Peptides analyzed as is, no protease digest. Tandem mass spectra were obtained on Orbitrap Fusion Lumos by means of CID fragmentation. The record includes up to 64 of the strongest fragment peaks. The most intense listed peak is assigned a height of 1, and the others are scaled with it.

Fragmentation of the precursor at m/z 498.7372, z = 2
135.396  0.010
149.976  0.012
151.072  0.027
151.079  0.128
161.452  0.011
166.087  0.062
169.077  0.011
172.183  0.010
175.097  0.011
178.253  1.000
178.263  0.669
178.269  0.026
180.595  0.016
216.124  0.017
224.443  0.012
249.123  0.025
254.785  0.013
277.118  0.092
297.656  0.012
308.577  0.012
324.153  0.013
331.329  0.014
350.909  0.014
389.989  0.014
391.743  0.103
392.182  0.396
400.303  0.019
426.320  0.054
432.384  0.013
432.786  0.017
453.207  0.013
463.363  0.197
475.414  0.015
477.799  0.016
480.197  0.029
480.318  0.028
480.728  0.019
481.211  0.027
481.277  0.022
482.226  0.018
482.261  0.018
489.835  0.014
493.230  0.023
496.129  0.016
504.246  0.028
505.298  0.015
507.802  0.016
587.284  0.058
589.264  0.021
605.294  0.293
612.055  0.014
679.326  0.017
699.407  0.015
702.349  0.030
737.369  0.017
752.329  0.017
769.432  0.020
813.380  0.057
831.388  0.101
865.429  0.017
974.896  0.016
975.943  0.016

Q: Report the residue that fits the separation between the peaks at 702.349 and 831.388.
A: Subtraction gives 129.039, which matches the residue mass of glutamate (E) (129.043).

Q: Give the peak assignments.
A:
- 166.087: y(1) +F
- 392.182: y(3) +PE
- 493.230: y(4) +T
- 277.118: b(2) +FE
- 504.246: b(4) +LN
- 605.294: b(5) +T
- 702.349: b(6) +P
- 831.388: b(7) +E
- 589.264: y(5)-18
- 587.284: b(5)-18
- 813.380: b(7)-18
- 249.123: a(2)

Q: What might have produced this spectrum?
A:
1. FELNTPEF	99%

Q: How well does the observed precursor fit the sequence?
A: Theory gives m/z 498.7373; the error is then -0.2 ppm.